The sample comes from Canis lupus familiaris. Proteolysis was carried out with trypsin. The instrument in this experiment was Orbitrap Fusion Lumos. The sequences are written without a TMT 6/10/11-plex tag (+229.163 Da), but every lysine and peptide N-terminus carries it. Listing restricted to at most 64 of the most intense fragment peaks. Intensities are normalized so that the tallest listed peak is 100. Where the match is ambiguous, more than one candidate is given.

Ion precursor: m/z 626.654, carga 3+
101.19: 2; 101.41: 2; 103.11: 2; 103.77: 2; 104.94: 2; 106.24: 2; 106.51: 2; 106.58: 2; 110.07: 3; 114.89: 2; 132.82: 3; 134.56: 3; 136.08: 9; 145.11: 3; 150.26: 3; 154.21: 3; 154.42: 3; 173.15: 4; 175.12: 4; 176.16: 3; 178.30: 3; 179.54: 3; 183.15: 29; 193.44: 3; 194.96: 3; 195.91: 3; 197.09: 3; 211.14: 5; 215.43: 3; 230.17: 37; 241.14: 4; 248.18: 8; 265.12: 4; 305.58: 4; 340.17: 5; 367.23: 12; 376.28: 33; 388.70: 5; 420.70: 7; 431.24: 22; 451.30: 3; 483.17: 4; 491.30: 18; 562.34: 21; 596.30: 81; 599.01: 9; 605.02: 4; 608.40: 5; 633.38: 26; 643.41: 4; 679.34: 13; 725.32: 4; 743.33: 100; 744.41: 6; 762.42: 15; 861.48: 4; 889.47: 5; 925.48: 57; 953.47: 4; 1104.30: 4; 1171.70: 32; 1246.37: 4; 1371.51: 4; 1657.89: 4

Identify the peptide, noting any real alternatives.
HNDM[Oxidation]PIYEAADK (prob. 0.99)

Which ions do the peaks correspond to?
110.07 is imm. H, 136.08 is imm. Y, 183.15 is internal-PI-28, 211.14 is internal-PI, 230.17 is tag ion, 241.14 is b2^2, 367.23 is b1, 376.28 is y1, 420.70 is b5^2, 491.30 is y2, 562.34 is y3, 596.30 is b3, 633.38 is y4, 679.34 is b4-64, 725.32 is b4-18, 743.33 is b4, 744.41 is y5-18, 762.42 is y5, 889.47 is b6-64, 925.48 is y6, 953.47 is b6

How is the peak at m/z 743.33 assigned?
m/z 743.33 corresponds to b4, i.e. the first 4 residues (HNDM), charge 1+.

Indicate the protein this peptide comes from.
Aldehyde dehydrogenase 4 family member A1 (ALDH4A1, A0A8C0MUF2), residues 5127 to 5138 (shared; other genes: 1).

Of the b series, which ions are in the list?
b1, b2, b3, b4, b5 and b6.

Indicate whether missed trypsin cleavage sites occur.
Count: 0.